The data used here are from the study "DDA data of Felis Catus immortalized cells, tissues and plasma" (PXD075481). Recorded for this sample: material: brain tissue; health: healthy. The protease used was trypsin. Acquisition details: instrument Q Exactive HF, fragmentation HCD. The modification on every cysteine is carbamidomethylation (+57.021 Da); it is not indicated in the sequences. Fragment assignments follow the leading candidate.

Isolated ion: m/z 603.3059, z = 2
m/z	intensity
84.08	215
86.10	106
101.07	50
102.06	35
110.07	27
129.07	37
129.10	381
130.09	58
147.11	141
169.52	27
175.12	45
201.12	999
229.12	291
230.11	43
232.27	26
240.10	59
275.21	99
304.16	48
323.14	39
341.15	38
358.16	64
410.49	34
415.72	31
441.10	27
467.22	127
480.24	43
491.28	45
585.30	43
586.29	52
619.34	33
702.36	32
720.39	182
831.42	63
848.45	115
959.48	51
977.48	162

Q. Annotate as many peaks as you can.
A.
84.08	immonium K-NH3
86.10	immonium L/I
101.07	immonium Q
102.06	immonium E
129.10	y1-H2O
130.09	y1-NH3
147.11	y1
201.12	a2
229.12	b2
230.11	QT internal
275.21	y2
358.16	b3
415.72	y7-H2O^2
480.24	y8-H2O^2
491.28	y4
619.34	y5
720.39	y6
831.42	y7-NH3
848.45	y7
959.48	y8-H2O
977.48	y8

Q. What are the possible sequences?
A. DLEQTQSEKK
Chance of being right: 0.99

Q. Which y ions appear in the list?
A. y1, y2, y4, y5, y6, y7 and y8.